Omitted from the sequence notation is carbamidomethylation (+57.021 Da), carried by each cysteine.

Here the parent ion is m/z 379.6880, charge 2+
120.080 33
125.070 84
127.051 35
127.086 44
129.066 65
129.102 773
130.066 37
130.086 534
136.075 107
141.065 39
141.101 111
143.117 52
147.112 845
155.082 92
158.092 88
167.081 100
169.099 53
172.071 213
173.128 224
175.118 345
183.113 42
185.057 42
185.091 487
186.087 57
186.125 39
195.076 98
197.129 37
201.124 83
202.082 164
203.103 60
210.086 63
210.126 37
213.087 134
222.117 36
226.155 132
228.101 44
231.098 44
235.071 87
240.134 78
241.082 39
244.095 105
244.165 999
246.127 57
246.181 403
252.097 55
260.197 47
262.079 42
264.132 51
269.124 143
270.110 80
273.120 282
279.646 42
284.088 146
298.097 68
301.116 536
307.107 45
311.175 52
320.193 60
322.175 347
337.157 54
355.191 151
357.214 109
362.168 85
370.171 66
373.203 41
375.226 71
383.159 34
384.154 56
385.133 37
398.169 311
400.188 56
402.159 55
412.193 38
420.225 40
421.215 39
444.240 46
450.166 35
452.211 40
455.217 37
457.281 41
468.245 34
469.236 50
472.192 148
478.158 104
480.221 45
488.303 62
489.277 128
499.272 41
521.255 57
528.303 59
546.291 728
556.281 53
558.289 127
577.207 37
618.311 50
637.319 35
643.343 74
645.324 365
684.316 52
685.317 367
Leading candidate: DPGNEVK [high, 99%]
Monoisotopic mass: 757.3606 Da | Precursor mass error: +1.1 ppm | Intensity explained: 44% | Bond coverage: 6 of 6 | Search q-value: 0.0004 | Protein: Enoyl-CoA delta isomerase 2 (Eci2, Q9WUR2) | Species: Mus musculus | Observed mass: 757.361 Da
Ions assigned: 147.112: y1, 246.181: y2, 375.226: y3, 546.291: y5, 643.343: y6, 322.175: y6 2+, 213.087: b2, 270.110: b3, 384.154: b4, 129.102: y1-H2O, 130.086: y1-NH3, 357.214: y3-H2O, 195.076: b2-H2O, 252.097: b3-H2O, 185.091: a2, 269.124: int PGN, 301.116: int GNE, 398.169: int PGNE

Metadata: Species sampled: Mus musculus. Recorded for this sample: material: liver; extract: carbamyl-lysine peptide immunoenrichment. The enzyme used for digestion was trypsin. How were the spectra acquired? On Orbitrap Fusion Lumos, using HCD.